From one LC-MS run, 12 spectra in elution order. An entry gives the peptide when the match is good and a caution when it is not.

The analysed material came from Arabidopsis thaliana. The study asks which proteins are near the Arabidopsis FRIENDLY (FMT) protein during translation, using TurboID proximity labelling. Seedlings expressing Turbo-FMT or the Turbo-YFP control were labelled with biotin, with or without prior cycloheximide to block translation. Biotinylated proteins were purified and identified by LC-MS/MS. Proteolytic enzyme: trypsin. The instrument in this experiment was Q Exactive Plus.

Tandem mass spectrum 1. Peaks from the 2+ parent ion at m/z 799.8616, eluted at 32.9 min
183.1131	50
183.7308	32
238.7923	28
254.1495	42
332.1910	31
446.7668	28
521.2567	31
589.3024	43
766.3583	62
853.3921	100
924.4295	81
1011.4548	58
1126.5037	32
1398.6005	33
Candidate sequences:
* ISASDNSASSSASEGTK [90%]
Precursor mass error: +1.2 ppm
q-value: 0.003
Fragment ions:
183.1131	50	b2-H2O
183.7308	32	?
238.7923	28	?
254.1495	42	b3-H2O
332.1910	31	?
446.7668	28	?
521.2567	31	y5
589.3024	43	?
766.3583	62	y8
853.3921	100	y9
924.4295	81	y10
1011.4548	58	y11
1126.5037	32	?
1398.6005	33	y15

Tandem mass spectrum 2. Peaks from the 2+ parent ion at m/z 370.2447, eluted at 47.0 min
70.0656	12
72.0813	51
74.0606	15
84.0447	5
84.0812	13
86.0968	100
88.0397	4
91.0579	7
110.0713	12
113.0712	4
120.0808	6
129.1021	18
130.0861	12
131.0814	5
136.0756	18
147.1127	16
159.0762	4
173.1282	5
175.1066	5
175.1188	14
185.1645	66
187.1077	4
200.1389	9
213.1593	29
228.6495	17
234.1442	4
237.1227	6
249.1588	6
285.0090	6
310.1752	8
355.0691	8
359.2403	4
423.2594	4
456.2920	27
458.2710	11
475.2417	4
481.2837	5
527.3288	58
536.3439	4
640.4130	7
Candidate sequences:
* VIAPIAR [85%]
Precursor mass error: -0.5 ppm
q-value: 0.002
Fragment ions:
70.0656	12	Imm-P
72.0813	51	Imm-V
74.0606	15	?
84.0447	5	?
84.0812	13	?
86.0968	100	Imm-L/I
88.0397	4	?
91.0579	7	?
110.0713	12	?
113.0712	4	?
120.0808	6	?
129.1021	18	?
130.0861	12	?
131.0814	5	?
136.0756	18	?
147.1127	16	?
159.0762	4	?
173.1282	5	?
175.1066	5	?
175.1188	14	y1
185.1645	66	a2
187.1077	4	?
200.1389	9	?
213.1593	29	b2
228.6495	17	y4++
234.1442	4	?
237.1227	6	?
249.1588	6	?
285.0090	6	?
310.1752	8	?
355.0691	8	?
359.2403	4	y3
423.2594	4	?
456.2920	27	y4
458.2710	11	?
475.2417	4	?
481.2837	5	?
527.3288	58	y5
536.3439	4	?
640.4130	7	y6

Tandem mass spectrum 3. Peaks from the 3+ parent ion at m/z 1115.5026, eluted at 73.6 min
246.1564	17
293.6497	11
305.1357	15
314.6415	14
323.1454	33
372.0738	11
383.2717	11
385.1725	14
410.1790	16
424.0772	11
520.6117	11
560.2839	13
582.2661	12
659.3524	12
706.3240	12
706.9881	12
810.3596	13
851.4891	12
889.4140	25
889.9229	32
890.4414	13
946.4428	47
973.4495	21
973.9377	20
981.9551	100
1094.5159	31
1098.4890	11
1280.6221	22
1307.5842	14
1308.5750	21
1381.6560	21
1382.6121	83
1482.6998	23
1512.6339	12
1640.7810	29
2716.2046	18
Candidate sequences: none found

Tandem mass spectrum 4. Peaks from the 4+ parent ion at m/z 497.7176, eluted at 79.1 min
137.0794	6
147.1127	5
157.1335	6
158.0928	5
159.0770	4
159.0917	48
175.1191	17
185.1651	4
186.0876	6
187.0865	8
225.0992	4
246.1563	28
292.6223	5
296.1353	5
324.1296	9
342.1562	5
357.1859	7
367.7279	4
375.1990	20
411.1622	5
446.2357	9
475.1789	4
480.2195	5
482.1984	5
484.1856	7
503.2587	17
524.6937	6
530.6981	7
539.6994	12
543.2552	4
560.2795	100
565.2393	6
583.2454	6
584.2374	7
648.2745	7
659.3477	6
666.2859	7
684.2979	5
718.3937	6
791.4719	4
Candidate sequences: none found

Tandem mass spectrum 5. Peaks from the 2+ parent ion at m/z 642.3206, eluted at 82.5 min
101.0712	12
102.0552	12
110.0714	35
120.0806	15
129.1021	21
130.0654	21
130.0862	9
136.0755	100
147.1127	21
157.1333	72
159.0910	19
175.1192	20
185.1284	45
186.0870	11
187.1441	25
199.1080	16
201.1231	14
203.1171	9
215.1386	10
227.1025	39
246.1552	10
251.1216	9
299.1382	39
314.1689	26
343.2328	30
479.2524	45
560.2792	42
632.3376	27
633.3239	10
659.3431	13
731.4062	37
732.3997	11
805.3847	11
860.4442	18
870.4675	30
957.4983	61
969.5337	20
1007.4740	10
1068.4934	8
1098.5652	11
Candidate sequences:
* YYPEVSLQER [75%]
Fragment ions:
101.0712	12	Imm-Q
102.0552	12	Imm-E
110.0714	35	?
120.0806	15	?
129.1021	21	?
130.0654	21	?
130.0862	9	?
136.0755	100	Imm-Y
147.1127	21	?
157.1333	72	?
159.0910	19	?
175.1192	20	y1
185.1284	45	?
186.0870	11	?
187.1441	25	?
199.1080	16	?
201.1231	14	?
203.1171	9	?
215.1386	10	?
227.1025	39	?
246.1552	10	?
251.1216	9	?
299.1382	39	a2
314.1689	26	?
343.2328	30	?
479.2524	45	y8++
560.2792	42	?
632.3376	27	y5
633.3239	10	?
659.3431	13	?
731.4062	37	y6
732.3997	11	?
805.3847	11	?
860.4442	18	y7
870.4675	30	?
957.4983	61	y8
969.5337	20	?
1007.4740	10	?
1068.4934	8	?
1098.5652	11	?

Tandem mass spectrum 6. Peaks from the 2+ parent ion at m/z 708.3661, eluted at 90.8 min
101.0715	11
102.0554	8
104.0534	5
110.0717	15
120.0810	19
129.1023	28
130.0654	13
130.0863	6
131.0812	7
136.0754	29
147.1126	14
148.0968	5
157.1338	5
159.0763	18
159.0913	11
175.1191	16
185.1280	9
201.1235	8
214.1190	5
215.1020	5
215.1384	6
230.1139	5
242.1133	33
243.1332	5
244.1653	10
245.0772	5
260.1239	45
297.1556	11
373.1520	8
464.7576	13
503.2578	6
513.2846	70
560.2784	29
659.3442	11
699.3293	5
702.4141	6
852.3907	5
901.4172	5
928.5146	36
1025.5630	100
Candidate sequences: unknown

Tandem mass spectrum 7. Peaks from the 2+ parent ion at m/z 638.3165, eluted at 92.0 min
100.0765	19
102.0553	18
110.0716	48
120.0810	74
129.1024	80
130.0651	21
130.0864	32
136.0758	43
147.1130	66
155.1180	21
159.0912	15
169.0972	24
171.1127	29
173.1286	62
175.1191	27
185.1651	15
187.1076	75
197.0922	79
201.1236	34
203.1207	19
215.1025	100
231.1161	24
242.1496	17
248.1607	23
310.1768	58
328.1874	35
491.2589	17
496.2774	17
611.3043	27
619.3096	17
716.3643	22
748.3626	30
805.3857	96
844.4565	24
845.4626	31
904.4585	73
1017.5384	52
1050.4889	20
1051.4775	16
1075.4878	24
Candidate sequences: no peptide assigned

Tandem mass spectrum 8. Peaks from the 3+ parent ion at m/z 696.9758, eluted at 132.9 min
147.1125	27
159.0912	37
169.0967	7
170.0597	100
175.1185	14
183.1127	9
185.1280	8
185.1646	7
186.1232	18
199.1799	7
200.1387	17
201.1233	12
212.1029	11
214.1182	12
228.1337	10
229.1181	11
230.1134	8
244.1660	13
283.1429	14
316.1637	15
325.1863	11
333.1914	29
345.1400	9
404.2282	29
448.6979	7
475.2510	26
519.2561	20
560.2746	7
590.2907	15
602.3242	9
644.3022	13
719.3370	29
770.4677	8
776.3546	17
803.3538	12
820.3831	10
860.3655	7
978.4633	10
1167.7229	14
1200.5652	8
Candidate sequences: unassigned

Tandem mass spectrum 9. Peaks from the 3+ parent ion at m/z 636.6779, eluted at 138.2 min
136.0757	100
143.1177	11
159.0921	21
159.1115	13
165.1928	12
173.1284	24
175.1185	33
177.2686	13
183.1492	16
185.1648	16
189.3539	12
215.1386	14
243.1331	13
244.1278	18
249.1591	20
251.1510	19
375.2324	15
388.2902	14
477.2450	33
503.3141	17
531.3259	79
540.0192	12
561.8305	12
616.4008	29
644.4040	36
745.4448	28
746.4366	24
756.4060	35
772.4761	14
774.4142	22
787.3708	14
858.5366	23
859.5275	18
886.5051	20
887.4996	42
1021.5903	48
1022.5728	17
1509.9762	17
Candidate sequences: unassigned

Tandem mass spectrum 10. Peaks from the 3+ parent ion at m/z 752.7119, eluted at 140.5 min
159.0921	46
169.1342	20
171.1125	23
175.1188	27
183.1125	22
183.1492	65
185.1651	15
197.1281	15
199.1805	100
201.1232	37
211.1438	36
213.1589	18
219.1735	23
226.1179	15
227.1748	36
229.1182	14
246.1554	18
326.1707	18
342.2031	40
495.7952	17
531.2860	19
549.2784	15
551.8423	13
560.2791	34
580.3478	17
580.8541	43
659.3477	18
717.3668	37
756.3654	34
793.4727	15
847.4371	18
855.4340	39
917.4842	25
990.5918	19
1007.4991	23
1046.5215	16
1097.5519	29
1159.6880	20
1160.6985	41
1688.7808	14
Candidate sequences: none found
Some peaks fit a peptide that may have been co-isolated: RPSSDNVVLELESIWEQVR (3+), giving 175.1188 = y1, 531.2860 = y4, 717.3668 = y5, 756.3654 = b7, 855.4340 = b8, 917.4842 = y7, 1046.5215 = y8, 1097.5519 = b10

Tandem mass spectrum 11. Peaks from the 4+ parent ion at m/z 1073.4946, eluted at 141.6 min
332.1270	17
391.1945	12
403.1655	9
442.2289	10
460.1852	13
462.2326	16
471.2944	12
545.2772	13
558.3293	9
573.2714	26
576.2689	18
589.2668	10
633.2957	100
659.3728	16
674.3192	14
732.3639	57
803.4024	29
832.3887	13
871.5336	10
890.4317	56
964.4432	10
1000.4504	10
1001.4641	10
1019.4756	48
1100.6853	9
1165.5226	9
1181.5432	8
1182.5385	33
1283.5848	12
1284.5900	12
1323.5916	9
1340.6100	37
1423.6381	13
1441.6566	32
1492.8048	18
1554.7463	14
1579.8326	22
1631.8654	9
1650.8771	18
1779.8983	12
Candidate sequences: no reliable match

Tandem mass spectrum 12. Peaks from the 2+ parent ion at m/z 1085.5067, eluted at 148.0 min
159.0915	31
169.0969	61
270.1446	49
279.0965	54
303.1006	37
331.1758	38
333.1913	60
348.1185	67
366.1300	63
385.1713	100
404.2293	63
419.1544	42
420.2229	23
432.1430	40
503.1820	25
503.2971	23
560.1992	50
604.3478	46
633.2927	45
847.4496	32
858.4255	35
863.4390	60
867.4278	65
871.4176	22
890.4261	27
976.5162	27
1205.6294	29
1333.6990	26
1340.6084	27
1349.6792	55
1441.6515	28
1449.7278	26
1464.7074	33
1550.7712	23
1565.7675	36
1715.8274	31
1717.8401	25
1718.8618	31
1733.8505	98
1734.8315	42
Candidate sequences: unknown